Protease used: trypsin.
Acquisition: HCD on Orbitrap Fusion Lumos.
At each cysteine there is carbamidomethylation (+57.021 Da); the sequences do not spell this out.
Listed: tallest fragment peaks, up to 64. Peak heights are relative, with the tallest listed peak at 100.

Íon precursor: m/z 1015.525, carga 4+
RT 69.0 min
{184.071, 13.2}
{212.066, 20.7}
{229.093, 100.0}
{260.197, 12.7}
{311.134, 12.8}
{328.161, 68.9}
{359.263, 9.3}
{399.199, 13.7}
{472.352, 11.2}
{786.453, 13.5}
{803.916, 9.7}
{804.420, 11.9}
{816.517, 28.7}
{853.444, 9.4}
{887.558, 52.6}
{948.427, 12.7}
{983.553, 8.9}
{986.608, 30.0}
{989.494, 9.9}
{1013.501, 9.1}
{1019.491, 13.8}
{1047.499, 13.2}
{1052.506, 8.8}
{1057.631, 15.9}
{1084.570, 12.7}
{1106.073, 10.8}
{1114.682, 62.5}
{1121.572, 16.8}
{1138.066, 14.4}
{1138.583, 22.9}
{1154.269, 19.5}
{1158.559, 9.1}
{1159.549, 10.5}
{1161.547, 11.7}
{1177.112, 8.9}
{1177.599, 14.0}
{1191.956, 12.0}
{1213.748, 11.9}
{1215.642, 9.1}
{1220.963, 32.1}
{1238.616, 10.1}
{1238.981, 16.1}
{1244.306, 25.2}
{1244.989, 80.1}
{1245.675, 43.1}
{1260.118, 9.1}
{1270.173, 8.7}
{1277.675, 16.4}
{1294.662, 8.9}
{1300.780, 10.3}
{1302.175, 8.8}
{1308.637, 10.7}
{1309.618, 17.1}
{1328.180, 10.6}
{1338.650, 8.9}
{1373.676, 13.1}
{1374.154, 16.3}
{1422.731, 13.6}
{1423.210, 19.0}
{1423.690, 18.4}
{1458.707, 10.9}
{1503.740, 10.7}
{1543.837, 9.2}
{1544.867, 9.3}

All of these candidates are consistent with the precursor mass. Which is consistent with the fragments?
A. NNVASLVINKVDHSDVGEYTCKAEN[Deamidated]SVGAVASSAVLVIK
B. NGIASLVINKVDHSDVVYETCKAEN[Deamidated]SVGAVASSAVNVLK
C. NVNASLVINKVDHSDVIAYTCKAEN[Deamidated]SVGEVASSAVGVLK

Option A: NNVASLVINKVDHSDVGEYTCKAEN[Deamidated]SVGAVASSAVLVIK.

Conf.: 0.90
Marked peaks:
y_2	260.20
y_3	359.26
y_4	472.35
y_8	816.52
y_9	887.56
y_10	986.61
y_12	1114.68
y_13	1213.75
y_14	1300.78
y_16	1544.87
y_21^2	1084.57
y_23^2	1177.60
y_26^2	1328.18
y_29^2	1503.74
y_33^3	1154.27
y_34^3	1191.96
y_35^3	1220.96
y_37^3	1277.68
b_2	229.09
b_3	328.16
b_4	399.20
b_15^2	803.92
b_16^2	853.44
b_21^2	1158.56
b_26^2	1423.69
b_2-NH3	212.07
b_3-NH3	311.13
b_19-NH3^2	1019.49
b_15^2 isotope	804.42